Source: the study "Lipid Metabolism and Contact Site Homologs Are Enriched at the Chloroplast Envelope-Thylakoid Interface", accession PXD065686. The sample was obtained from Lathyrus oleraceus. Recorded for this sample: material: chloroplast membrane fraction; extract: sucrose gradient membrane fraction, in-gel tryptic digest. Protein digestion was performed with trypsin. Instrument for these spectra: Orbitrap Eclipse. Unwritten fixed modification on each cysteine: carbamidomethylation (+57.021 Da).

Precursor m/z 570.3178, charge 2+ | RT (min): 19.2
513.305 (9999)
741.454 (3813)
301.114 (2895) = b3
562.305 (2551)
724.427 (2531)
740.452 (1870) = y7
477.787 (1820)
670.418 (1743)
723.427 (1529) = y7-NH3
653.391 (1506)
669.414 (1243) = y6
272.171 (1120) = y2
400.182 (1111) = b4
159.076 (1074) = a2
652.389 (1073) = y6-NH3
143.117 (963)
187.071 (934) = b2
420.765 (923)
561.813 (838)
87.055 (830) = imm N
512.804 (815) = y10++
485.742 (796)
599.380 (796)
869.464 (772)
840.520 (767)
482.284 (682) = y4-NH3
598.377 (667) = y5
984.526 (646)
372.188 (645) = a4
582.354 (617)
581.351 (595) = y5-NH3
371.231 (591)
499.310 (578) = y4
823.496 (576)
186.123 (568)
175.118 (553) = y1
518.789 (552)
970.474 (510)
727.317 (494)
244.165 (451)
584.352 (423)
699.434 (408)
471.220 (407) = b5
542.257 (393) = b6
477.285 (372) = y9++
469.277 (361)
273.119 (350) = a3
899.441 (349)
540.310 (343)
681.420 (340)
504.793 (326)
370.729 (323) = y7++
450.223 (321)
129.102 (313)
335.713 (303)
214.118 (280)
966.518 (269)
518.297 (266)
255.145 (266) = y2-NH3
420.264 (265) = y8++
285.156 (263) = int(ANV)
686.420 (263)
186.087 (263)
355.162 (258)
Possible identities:
1. DANVAAVARPR (confidence 99%)
Modified residues: none; Explained intensity: 34%; Cleavages seen: 9 of 10; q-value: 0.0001; Protein: Rho termination factor-like N-terminal domain-containing protein (KIW84_061499, A0A9D5A4I8); Taxon: Pisum sativum